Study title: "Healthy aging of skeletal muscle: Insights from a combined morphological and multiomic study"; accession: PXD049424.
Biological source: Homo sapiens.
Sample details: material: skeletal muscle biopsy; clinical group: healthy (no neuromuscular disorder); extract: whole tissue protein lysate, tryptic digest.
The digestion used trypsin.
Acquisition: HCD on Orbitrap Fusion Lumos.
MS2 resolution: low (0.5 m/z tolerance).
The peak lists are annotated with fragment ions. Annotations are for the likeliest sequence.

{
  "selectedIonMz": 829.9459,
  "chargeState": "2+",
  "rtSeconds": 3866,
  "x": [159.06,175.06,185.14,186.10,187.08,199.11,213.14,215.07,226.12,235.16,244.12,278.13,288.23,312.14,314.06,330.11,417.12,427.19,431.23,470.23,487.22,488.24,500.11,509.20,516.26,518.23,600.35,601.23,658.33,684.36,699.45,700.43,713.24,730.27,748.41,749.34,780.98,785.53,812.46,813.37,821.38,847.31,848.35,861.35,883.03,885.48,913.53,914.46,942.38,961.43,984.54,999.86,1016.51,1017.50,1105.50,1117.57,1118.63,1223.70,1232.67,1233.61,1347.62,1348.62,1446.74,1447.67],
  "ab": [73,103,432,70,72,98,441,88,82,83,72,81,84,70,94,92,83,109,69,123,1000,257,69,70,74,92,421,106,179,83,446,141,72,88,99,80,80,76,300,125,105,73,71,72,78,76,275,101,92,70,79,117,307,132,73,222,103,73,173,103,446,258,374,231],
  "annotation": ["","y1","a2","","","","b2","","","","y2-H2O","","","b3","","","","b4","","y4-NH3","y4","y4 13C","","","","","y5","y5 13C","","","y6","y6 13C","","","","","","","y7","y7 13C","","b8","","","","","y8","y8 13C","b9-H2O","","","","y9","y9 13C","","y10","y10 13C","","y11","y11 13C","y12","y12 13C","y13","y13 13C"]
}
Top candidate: LVVDDTCTLVIPQSR
Confidence: 0.99
Calculated monoisotopic mass: 1657.8709 Da; Mass error: +3.8 ppm; Bonds covered: 11 of 14